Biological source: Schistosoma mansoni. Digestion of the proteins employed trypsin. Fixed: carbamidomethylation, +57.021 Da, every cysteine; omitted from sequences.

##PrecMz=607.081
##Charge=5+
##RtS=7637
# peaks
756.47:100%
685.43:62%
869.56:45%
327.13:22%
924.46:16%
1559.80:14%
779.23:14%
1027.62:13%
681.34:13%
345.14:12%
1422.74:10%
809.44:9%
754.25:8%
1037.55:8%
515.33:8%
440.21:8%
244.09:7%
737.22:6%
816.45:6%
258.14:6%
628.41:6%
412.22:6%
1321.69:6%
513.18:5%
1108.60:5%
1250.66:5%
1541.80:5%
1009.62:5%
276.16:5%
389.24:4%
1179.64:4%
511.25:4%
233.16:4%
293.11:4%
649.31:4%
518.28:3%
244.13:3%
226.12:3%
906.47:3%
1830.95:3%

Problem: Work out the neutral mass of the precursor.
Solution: Using (m/z − 1.00728) × 5, the mass is 3030.369 Da.

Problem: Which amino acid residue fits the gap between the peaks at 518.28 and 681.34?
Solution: The distance between the peaks is 163.06, which fits the residue mass of tyrosine (Y), 163.06.

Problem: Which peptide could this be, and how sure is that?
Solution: NADMHEDMQETAVHTAAAALDKYEIEK (very high, 99%)

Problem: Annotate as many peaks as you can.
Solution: 226.12 [int TAA-H2O], 244.13 [int TAA], 258.14 [y2-H2O+], 276.16 [y2+], 389.24 [y3+], 513.18 [int DMHE], 518.28 [y4+], 681.34 [y5+], 809.44 [y6+], 924.46 [y7+], 1037.55 [y8+], 1108.60 [y9+], 1179.64 [y10+], 1250.66 [y11+], 1321.69 [y12+], 1422.74 [y13+], 1541.80 [y14-H2O+], 1559.80 [y14+], 1830.95 [y17+]
Probable second peptide in the scan: DAGTIAGLNILR/2 at m/z 607.35, with 244.09 [b3+], 345.14 [b4+], 515.33 [y4+], 628.41 [y5+], 685.43 [y6+], 756.47 [y7+], 869.56 [y8+], 1027.62 [y10+]